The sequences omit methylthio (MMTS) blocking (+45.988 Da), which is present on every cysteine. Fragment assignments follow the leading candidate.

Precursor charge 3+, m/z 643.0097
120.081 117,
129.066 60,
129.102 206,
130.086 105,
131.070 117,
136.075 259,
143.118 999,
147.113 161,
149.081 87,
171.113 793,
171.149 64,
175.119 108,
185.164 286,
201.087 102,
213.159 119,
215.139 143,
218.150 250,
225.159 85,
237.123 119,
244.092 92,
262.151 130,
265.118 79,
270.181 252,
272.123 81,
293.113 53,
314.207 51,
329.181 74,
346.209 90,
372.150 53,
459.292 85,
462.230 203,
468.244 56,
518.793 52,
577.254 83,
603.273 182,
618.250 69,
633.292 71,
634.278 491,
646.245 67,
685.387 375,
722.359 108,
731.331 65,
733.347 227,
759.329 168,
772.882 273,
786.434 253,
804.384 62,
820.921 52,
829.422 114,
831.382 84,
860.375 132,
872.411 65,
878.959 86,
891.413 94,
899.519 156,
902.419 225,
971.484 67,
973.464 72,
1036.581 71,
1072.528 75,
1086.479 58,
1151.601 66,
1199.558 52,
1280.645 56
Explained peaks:
| m/z | ion |
|---|---|
| 147.113 | y1 +K |
| 218.150 | y2 +A |
| 346.209 | y3 +Q |
| 459.292 | y4 +L |
| 685.387 | y6 +PE |
| 786.434 | y7 +T |
| 899.519 | y8 +L |
| 1036.581 | y9 +H |
| 518.793 | y9++ |
| 1151.601 | y10 +D |
| 1280.645 | y11 +E |
| 722.359 | y12++ +Y |
| 772.882 | y13++ +T |
| 829.422 | y14++ +I |
| 878.959 | y15++ +V |
| 171.113 | b2 +AV |
| 270.181 | b3 +V |
| 129.102 | y1-H2O |
| 130.086 | y1-NH3 |
| 329.181 | y3-NH3 |
| 143.118 | a2 |
| 185.164 | internal VI-CO |
| 213.159 | internal VI |
| 215.139 | internal IT |
| 237.123 | internal TY-CO |
| 265.118 | internal TY |
| 293.113 | internal YE |
| 314.207 | internal VIT |
| 468.244 | internal PELQ |
| 136.075 | immonium Y |
Proposed sequence: AVVITYEDHLTPELQAK
P(correct): 0.99
Formula: C87H139N21O28
Calculated monoisotopic mass: 1926.0098 Da
Precursor error: -1.3 ppm
Bonds covered: 14 of 16
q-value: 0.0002
Observed mass: 1926.007 Da
Peptide ends: one end was not made by the enzyme

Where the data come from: The sample was taken from Marchantia polymorpha. Digestion enzyme: trypsin. Mass spectrometer: Orbitrap Exploris 480. Fragmentation method: HCD.